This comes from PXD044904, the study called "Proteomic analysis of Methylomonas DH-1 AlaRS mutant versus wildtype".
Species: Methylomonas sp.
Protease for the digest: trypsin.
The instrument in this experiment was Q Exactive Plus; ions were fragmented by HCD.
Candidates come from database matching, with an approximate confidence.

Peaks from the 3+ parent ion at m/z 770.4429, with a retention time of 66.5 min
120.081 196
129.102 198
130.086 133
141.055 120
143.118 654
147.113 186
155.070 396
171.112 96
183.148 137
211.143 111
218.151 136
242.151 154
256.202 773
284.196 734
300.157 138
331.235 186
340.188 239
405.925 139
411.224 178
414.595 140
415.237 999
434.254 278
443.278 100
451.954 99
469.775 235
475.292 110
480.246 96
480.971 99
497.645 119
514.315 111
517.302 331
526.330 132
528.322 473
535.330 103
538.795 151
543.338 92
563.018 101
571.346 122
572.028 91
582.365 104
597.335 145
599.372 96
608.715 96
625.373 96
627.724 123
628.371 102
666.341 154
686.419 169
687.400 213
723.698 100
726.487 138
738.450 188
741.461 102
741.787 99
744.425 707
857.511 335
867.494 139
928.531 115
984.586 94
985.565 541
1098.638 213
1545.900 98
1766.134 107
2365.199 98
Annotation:
129.102  y1-H2O
130.086  y1-NH3
143.118  a1
147.113  y1
171.112  b1
183.148  internal-IP-CO
211.143  internal-IP
218.151  y2
242.151  internal-IGA
256.202  a2
284.196  b2
300.157  internal-IGE
331.235  y3
340.188  internal-PLE
411.224  internal-PLEA
415.237  b3
517.302  y5
528.322  b4
599.372  y13^2+
625.373  b5
687.400  y7
738.450  b6
744.425  y8
857.511  y9
867.494  b7
928.531  y10
985.565  y11
1098.638  y12
Rank 1: (cam)-LIMIPLEASSVIGALGGIGELAK
Probability correct: 90%
Modified residues: carbamidomethylation on the N-terminus | Formula: C104H181N25O31S | Precursor error: -0.3 ppm | Share of listed intensity explained: 64% | Backbone bonds with an ion: 18 of 22 | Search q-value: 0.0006 | From protein: Protein QmcA (A1356_09180, A0AA91DEQ6) | Residues: 277-299 | Order not fixed by the main ion series: A8-S10, G17-I18, G19-E20